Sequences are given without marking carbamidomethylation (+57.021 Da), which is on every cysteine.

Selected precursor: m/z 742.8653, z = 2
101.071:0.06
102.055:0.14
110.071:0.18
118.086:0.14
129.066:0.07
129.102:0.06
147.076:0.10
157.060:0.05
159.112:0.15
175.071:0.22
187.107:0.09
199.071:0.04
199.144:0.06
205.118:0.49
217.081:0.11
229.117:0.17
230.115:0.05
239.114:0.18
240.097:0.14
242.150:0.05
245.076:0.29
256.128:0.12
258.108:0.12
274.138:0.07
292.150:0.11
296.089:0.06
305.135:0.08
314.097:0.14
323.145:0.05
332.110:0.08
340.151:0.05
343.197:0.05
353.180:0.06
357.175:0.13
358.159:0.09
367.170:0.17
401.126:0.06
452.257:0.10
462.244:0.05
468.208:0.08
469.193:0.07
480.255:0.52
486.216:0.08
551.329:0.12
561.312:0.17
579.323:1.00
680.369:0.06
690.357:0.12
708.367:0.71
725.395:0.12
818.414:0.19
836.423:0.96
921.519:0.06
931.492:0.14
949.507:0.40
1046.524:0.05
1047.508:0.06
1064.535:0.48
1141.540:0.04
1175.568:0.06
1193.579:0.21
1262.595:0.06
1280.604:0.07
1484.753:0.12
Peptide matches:
- HTQLVEQLDESSV | 0.99
Molecular formula: C62H101N17O25
Theoretical neutral mass: 1483.7155 Da
Explained intensity: 88%
Bonds covered: 11 of 12
Neutral mass: 1483.716 Da
Residues the ladder does not order: H1-T2
Peak labels:
Imm-Q	101.071
Imm-E	102.055
Imm-H	110.071
y1+	118.086
int SS-CO	147.076
int SS-H2O	157.060
int SS	175.071
y2-H2O+	187.107
int ES-H2O	199.071
y2+	205.118
int ES	217.081
int VE	229.117
int TQ	230.115
b2+	239.114
int EQ-H2O	240.097
int QL	242.150
int DE	245.076
int EQ	258.108
y3-H2O+	274.138
y3+	292.150
int DES-H2O	314.097
int DES	332.110
int LDE-H2O	340.151
int TQL	343.197
int VEQ	357.175
int LDE	358.159
b3+	367.170
a4+	452.257
b4-H2O+	462.244
b4+	480.255
int EQLD	486.216
a5+	551.329
b5-H2O+	561.312
b5+	579.323
a6+	680.369
b6-H2O+	690.357
b6+	708.367
b7-H2O+	818.414
b7+	836.423
a8+	921.519
b8-H2O+	931.492
b8+	949.507
b9-H2O+	1046.524
b9-NH3+	1047.508
b9+	1064.535
b10-H2O+	1175.568
b10+	1193.579
b11-H2O+	1262.595
b11+	1280.604

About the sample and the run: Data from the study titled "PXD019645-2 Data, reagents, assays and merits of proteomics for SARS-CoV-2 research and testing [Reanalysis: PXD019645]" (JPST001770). The study provides deep-scale proteomes of cell lines used in SARS-CoV-2 research (Calu-3, Caco-2, ACE2-transfected A549 and Vero E6) and follows proteome changes in Vero E6 cells on viral infection. It also builds spectral libraries for DIA and PRM assays of SARS-CoV-2 proteins. The protein sample was treated with trypsin for digestion. Data acquired on Orbitrap Fusion Lumos.